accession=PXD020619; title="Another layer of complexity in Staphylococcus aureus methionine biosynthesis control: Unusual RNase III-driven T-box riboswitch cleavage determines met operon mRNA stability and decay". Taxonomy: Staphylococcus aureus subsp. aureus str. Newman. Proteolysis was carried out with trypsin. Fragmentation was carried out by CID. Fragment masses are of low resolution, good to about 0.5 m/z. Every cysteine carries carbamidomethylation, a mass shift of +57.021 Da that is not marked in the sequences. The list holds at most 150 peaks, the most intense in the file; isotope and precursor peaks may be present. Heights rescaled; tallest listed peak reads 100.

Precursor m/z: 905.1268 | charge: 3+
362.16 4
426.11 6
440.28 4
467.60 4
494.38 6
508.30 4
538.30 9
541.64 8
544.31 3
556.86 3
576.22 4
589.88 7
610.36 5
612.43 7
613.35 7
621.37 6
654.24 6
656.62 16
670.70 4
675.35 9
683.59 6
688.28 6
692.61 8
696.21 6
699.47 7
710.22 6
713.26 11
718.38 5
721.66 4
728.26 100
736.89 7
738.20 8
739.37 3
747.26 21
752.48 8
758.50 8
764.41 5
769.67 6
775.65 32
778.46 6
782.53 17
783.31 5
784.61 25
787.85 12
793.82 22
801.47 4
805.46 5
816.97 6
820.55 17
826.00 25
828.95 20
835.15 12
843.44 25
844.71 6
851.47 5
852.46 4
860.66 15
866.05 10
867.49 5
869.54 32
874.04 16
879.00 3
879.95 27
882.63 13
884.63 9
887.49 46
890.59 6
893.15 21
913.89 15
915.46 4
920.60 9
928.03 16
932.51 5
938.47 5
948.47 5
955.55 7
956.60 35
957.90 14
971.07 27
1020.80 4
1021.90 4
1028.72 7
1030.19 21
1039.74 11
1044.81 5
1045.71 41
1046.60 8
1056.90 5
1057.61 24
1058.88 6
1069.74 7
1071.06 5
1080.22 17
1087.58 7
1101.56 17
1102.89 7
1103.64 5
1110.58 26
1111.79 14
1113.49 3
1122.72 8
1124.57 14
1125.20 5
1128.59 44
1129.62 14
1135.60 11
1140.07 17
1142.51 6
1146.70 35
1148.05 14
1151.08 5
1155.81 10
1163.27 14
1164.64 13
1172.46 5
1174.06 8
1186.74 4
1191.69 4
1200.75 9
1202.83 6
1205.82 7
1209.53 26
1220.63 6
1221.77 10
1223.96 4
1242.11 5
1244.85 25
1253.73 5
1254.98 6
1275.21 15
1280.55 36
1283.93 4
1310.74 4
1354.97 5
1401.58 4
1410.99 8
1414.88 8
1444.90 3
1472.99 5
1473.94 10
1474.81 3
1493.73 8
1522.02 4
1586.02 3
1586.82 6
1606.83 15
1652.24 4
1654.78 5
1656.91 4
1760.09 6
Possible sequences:
1) AGIEGLDEFLTGPTAIATSSEDAVAAAK[Label:13C(6)15N(2)], probability 0.90
Chemical formula: C111[13C]6H189N27[15N]2O44
Mass error: +0.0 ppm
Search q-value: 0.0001
Neutral mass: 2712.359 Da
Order not shown by the fragments: A1-F9, G12-I16, E21-D22, A23-A25
Labelled peaks:
  538.30 y6
  782.53 y8
  869.54 y9
  956.60 y10
  1057.61 y11
  1128.59 y12
  835.15 y18++
  932.51 b9
  1045.71 b10
  1146.70 b11
  1586.02 b16
  793.82 b16++
  1656.91 b17
  828.95 b17++
  1209.53 b25++
  1244.85 b26++
  1280.55 b27++
  1110.58 y12-H2O
  775.65 y17-H2O++
  826.00 y18-H2O++
  882.63 y19-H2O++
  1163.27 y24-H2O++
  692.61 b14-H2O++
  728.26 b15-H2O++
  1164.64 b24-H2O++
  784.61 y17++ or b16-H2O++
  1046.60 b10 isotope
  1129.62 y12 isotope